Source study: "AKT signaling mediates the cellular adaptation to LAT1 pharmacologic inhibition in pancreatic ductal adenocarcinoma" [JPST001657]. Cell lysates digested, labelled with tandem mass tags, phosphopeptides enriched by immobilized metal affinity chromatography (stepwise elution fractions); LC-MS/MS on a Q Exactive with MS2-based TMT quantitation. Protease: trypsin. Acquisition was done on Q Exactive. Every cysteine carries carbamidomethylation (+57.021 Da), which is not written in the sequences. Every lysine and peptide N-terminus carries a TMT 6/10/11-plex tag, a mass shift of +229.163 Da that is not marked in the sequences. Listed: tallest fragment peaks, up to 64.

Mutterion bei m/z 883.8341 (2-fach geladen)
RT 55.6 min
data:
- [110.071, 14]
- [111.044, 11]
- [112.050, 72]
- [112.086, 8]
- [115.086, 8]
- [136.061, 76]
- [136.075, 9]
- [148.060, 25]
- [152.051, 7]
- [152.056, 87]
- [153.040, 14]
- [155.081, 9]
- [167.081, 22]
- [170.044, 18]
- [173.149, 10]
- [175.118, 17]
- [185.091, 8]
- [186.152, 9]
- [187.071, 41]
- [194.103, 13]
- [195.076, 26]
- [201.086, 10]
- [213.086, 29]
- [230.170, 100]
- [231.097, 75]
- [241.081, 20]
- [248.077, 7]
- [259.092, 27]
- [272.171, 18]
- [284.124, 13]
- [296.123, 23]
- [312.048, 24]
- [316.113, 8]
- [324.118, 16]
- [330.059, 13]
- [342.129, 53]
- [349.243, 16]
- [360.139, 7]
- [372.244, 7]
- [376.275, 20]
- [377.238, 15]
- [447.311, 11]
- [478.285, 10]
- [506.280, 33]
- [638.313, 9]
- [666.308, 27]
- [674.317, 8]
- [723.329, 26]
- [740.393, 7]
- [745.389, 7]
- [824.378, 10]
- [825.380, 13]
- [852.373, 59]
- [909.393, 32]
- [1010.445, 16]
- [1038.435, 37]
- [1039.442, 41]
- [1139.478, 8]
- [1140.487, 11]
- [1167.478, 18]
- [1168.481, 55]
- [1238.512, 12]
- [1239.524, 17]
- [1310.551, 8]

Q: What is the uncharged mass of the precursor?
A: 1765.654 Da, found by subtracting 1.00728 from the m/z and multiplying the difference by 2.

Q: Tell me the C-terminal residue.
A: It is glutamate (E).

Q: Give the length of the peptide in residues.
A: Peptide length = 13 residues.

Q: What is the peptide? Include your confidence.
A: FECGEGEEAAET[Phospho]E (near certain)

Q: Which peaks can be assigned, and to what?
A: 148.060 y1+; 230.170 tag ion; 231.097 y2-H3PO4+; 316.113 int. EGE; 349.243 a1+; 360.139 y3-H3PO4+; 377.238 b1+; 478.285 a2+; 506.280 b2+; 638.313 a3+; 666.308 b3+; 723.329 b4+; 824.378 a5+; 852.373 b5+; 909.393 b6+; 1010.445 a7+; 1038.435 b7+; 1039.442 b7+ M+1; 1139.478 a8+; 1167.478 b8+; 1238.512 b9+; 1239.524 b9+ M+1

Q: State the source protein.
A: Elongation factor Ts, mitochondrial (TSFM, P43897), residues 313 to 325.